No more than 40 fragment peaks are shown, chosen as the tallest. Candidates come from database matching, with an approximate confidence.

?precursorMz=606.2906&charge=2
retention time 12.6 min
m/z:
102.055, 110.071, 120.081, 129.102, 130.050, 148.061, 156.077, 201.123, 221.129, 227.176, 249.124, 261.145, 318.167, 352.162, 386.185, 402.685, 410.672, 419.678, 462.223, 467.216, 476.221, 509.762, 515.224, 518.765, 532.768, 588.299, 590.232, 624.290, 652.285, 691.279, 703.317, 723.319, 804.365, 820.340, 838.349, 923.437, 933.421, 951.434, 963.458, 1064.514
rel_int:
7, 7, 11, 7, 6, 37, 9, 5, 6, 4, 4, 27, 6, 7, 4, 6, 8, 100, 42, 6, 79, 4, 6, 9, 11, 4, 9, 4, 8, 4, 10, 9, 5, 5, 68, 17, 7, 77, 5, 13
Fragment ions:
y1 +E	148.06
y2 +L	261.15
y8	963.46
b2 +FT	249.12
b3 +H	386.19
b4 +E	515.22
b5 +H	652.29
b6 +A	723.32
b7 +D	838.35
b7 2+	419.68
b8 +L	951.43
b8 2+	476.22
b9 +L	1064.51
b9 2+	532.77
y1-H2O	130.05
b7-H2O	820.34
b7-H2O 2+	410.67
b8-H2O	933.42
b8-H2O 2+	467.22
a2	221.13
a5	624.29
a8	923.44
internal LL	227.18
imm E	102.06
imm H	110.07
imm F	120.08
Best hit: FTHEHADLLE (confidence 0.99)
Modified residues: none; Monoisotopic mass: 1210.5619 Da; Precursor error: +4.0 ppm; Matched intensity: 81%; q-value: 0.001

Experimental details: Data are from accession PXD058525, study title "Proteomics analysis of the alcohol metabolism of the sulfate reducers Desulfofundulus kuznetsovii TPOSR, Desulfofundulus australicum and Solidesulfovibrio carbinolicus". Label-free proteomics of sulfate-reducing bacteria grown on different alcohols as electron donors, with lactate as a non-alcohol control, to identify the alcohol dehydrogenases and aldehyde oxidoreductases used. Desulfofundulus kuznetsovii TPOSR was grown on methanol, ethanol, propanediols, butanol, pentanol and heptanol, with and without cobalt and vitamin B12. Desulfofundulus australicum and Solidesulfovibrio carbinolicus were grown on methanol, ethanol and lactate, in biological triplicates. Conditions of this sample: organism: Desulfofundulus kuznetsovii; strain: TPOSR; material: cells; genotype: wild type; treatment: electron donor: lactate (control); dose: 20 mM; time: mid-exponential phase; setting: 55 °C. Proteins were digested with trypsin. Fragment spectra were generated by HCD and measured on Orbitrap Exploris 480.